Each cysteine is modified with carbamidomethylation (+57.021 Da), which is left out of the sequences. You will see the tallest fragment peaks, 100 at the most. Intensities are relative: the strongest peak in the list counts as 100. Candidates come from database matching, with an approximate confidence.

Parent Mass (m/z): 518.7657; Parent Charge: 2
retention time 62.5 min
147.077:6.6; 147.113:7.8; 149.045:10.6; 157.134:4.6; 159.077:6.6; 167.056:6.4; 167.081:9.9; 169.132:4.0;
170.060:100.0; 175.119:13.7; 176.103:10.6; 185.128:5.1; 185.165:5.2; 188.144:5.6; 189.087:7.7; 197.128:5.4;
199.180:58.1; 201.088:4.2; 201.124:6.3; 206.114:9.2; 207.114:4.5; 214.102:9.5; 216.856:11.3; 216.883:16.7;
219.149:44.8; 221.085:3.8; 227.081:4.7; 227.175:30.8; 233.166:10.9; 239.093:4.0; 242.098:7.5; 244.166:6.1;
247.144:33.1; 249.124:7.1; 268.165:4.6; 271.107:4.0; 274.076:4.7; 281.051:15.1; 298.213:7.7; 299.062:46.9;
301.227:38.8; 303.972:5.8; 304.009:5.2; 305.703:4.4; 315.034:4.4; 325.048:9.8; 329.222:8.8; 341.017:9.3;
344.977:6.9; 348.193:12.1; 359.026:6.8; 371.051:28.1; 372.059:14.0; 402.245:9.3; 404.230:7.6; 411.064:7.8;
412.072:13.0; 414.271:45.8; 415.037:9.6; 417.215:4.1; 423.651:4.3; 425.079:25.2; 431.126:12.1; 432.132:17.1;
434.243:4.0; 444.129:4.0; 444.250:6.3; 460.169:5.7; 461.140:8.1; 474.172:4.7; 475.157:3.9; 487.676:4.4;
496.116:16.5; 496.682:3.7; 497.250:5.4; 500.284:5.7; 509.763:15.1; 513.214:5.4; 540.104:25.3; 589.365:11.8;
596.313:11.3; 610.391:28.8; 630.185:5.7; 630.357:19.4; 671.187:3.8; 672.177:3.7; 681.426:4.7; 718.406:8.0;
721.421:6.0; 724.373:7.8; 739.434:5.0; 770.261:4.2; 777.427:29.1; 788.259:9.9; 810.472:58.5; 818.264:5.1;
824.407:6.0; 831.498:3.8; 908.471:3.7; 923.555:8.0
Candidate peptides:
1. QMFIDNIR 90%
Monoisotopic mass: 1035.5172 Da
Cleavages seen: 5 of 7
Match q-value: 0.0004
Neutral mass: 1035.517 Da
Order not shown by the fragments: I4-D5, N6-I7
Peaks accounted for:
777.427  y6
630.357  y5
509.763  parent-18^2
175.119  y1
402.245  y3
242.098  b2-18
908.471  y7
Probable second peptide in the scan: LLAEPVPGIK/2 at m/z 518.82, with y1 147.113, b2 227.175, b3 298.213, y4 414.271, y6 610.391, y7 739.434, y8 810.472, y9 923.555

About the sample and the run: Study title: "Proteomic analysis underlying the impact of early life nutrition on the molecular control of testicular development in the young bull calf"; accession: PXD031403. The biological material was derived from Bos taurus. The sample: material: testes parenchyma. Peptides were produced with trypsin as the protease. Mass spectrometer Q Exactive, fragmentation HCD.